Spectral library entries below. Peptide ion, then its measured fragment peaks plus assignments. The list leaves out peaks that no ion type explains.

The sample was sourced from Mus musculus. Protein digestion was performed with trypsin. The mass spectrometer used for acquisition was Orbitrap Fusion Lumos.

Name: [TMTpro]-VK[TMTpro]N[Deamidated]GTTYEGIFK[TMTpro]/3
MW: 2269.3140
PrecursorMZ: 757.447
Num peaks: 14
120.080 96 Imm-F
136.075 124 Imm-Y
305.214 640 intact tag
376.287 188 a(1)
404.281 340 b(1)
451.319 999 y(1)
476.308 166 b(3)++
598.387 576 y(2)
605.867 96 b(6)++
711.468 83 y(3)
768.492 297 y(4)
951.607 118 b(3)
1319.714 328 y(9)
1502.832 77 b(8)
Probability correct: 99%

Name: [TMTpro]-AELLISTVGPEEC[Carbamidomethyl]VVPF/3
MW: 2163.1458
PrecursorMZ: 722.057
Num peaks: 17
120.080 410 Imm-F
263.138 836 y(2)
284.123 107 GPE internal
305.214 93 intact tag
356.145 175 PEE internal
376.251 94 b(1)
413.166 113 GPEE internal
505.293 195 b(2)
516.175 96 PEEC[Carbamidomethyl] internal
618.377 661 b(3)
731.461 999 b(4)
844.544 369 b(5)
913.566 107 b(6)-H2O
931.577 94 b(6)
1014.613 184 b(7)-H2O
1113.680 155 b(8)-H2O
1188.713 74 b(9)
Probability correct: 99%

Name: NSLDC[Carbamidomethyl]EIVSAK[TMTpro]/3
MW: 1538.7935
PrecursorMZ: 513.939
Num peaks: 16
174.087 72 a(2)
202.082 104 b(2)
297.155 61 b(3)-H2O
298.139 72 b(3)-NH3
305.214 191 intact tag
315.166 99 b(3)
403.164 60 C[Carbamidomethyl]EI internal
405.107 159 DC[Carbamidomethyl]E internal
430.193 125 b(4)
451.319 999 y(1)
518.191 75 LDC[Carbamidomethyl]E internal
522.356 397 y(2)
609.388 643 y(3)
702.240 60 b(6)-NH3
708.457 147 y(4)
719.265 116 b(6)
Probability correct: 99%